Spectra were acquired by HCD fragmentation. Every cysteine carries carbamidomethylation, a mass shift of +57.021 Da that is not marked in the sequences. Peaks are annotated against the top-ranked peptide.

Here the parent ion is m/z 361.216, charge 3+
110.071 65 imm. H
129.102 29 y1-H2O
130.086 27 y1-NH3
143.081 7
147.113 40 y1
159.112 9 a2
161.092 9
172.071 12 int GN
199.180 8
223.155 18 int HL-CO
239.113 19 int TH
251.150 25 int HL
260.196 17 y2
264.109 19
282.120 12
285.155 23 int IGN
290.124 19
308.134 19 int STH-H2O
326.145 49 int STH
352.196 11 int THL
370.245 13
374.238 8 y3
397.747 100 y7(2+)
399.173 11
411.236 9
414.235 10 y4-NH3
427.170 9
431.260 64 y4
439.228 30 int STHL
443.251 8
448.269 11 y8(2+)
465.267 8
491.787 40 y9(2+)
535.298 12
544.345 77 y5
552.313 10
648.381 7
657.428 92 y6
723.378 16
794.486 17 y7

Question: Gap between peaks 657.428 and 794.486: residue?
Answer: The match is histidine (H): gap 137.058, residue mass 137.059.

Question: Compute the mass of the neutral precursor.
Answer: Using (m/z − 1.00728) × 3, the mass is 1080.626 Da.

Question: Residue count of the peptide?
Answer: 10 amino acid residues.

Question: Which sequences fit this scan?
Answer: VSTHLIGNIK 0.99